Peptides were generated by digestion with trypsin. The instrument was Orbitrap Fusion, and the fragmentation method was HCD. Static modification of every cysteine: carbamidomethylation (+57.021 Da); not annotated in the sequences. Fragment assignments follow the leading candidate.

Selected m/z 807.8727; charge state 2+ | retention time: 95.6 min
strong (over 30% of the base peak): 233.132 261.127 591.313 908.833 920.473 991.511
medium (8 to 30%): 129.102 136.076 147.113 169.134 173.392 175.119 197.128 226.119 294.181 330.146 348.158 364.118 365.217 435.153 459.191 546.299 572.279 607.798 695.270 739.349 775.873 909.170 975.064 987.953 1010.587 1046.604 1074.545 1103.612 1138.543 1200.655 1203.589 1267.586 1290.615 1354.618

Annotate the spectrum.
147.11: y1 +K
294.18: y2 +F
365.22: y3 +A
591.31: y5 +PE
920.47: y8 +ISE
991.51: y9 +A
1138.54: y10 +M[+15.9949]
1267.59: y11 +E
1354.62: y12 +S
261.13: b2 +M[+15.9949]L
348.16: b3 +S
695.27: b6 +EM[+15.9949]A
129.10: y1-H2O
1074.55: y10-CH4SO
1203.59: y11-CH4SO
1290.62: y12-CH4SO
197.13: b2-CH4SO
330.15: b3-H2O
459.19: b4-H2O
233.13: a2
775.87: parent-CH4SO++
364.12: SEM[+15.9949] internal
435.15: SEM[+15.9949]A internal

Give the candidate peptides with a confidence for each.
* M[+15.9949]LSEM[+15.9949]AISEPEAFK [confident, 99%]